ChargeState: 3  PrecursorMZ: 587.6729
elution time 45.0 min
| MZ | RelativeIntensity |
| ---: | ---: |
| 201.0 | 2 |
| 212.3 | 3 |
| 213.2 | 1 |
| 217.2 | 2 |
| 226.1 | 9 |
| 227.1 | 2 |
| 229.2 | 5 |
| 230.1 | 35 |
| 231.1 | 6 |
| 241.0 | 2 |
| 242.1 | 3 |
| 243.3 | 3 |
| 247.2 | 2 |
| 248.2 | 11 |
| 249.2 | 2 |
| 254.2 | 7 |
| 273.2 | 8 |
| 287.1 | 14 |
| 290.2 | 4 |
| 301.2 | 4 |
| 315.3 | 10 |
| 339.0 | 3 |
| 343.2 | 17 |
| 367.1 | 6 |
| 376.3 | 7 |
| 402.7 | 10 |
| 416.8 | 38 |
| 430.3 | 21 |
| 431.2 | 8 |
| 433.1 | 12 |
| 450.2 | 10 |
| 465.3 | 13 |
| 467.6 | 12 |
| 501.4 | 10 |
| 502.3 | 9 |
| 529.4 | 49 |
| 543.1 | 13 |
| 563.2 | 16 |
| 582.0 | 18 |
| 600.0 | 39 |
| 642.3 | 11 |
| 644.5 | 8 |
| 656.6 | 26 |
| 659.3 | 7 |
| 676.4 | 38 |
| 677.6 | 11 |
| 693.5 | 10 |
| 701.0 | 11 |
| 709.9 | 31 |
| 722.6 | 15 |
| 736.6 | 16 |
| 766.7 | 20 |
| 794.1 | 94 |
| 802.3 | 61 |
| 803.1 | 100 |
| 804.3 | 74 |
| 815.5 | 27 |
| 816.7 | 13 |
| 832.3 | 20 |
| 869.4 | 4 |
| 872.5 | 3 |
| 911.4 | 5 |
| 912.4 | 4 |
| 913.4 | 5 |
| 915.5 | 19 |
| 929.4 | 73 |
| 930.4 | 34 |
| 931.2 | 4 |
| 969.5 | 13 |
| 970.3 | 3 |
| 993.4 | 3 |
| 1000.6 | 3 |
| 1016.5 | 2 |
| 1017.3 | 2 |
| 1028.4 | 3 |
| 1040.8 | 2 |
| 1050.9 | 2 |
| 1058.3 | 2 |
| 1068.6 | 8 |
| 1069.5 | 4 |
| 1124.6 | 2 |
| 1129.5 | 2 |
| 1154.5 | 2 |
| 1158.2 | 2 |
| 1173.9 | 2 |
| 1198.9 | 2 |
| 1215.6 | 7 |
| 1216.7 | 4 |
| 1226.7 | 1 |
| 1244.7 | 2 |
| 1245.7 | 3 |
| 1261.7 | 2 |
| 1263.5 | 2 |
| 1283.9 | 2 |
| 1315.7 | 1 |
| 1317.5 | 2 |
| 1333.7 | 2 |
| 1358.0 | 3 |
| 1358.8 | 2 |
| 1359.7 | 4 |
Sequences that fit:
1. [TMT6plex]-LSVFRPGVLLC[Carbamidomethyl]DR	0.99
Chemical formula: C76[13C]4H134N21[15N]O20S
Precursor error: -0.1 ppm
Bond coverage: 8 of 12
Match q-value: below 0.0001
Neutral mass: 1759.997 Da
Order not fixed by the main ion series: F4-P6, G7-L9
Assignments: y2 (290.2), y3 (450.2), y4 (563.2), y7 (832.3), y12++ (709.9), b1 (343.2), b2 (430.3), b3 (529.4), b9 (1198.9), b9++ (600.0), b10++ (656.6), b11++ (736.6), b12++ (794.1), y3-NH3 (433.1), y10-NH3 (1215.6), y12-H2O++ (701.0), b5-NH3 (815.5), a1 (315.3), a3 (501.4), y7++ or b5++ (416.8), y8++ or b6++ (465.3), y9++ or b8++ (543.1), y5 or b4 (676.4), y8 or b6 (929.4), b8-NH3 or y9-NH3 (1068.6), parent-H2O+++ (582.0), b2 M+1 (431.2), y10-NH3 M+1 (1216.7)

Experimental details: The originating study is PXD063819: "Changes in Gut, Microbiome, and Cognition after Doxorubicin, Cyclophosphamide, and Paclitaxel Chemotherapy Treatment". In terms of species, the sample is from Mus musculus. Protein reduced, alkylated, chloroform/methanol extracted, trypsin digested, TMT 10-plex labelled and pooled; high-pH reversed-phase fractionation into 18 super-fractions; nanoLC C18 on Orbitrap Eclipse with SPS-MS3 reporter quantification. Digestion of the proteins employed trypsin. Recorded on Orbitrap Eclipse. MS2 resolution: low (0.5 m/z tolerance).